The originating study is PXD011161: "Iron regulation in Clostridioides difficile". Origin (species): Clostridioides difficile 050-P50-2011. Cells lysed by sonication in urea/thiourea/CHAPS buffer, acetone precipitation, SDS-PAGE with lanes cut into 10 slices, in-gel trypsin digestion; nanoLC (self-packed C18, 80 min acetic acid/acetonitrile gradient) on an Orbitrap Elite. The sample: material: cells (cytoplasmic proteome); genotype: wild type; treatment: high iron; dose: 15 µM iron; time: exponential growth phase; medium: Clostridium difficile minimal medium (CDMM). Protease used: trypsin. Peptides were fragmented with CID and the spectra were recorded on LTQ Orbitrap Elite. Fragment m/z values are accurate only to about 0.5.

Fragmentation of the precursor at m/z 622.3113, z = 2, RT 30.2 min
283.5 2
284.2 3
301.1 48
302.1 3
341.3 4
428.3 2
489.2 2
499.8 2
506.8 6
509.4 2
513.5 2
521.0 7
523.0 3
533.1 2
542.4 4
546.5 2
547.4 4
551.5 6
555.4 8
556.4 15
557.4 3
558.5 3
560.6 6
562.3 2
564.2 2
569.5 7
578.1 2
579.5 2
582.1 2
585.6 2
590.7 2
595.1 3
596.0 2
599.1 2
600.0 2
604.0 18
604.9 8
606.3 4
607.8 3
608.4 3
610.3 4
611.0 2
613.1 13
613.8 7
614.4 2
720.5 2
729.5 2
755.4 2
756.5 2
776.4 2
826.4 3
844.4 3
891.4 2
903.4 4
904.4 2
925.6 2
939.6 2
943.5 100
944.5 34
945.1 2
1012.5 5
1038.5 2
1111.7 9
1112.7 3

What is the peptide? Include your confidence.
KLVSEGDDVPAN [0.99]

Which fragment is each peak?
y3 301.1, y9 903.4, b3 341.3, b4 428.3, b6 614.4, b7 729.5, b8 844.4, b9 943.5, b11 1111.7, b11^2 556.4, y3-17 284.2, b8-18 826.4, a10 1012.5, prec-18^2 613.1, y9 iso1 904.4, b9 iso1 944.5, b11 iso1 1112.7

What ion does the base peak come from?
The peak at m/z 943.5 is the ion b9, which here means the first 9 residues (KLVSEGDDV), charge 1+.